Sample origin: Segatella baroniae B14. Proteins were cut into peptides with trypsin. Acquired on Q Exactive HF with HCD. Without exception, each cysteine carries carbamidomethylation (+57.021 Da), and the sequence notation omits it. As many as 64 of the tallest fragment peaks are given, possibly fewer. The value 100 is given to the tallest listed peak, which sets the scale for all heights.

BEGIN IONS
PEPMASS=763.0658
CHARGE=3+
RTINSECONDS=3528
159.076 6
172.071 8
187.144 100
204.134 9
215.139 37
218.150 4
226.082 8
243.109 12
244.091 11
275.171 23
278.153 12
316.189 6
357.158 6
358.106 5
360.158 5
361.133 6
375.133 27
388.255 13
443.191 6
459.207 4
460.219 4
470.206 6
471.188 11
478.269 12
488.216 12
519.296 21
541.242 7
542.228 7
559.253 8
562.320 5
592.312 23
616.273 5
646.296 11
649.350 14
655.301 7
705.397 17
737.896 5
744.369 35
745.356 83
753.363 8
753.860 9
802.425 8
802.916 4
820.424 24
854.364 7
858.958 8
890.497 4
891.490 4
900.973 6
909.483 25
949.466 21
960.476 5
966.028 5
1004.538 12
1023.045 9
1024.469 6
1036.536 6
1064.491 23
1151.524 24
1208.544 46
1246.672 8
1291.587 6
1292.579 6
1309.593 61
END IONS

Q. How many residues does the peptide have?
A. It contains 22 residues.

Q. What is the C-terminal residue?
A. Residue: lysine (K).

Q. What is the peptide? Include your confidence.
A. {"NGANITLEDINKNQLSSGSLAK": "very strong, 99%"}

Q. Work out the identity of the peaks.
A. 172.071 = b2, 218.150 = y2, 226.082 = b3-NH3, 243.109 = b3, 562.320 = y6, 649.350 = y7, 737.896 = y14 2+, 802.425 = y15 2+, 858.958 = y16 2+, 890.497 = y9, 900.973 = y17-NH3 2+, 909.483 = y17 2+, 966.028 = y18 2+, 1004.538 = y10, 1023.045 = y19 2+, 1246.672 = y12

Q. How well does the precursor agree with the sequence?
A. By calculation the m/z is 763.0678, which means an error of -2.6 ppm.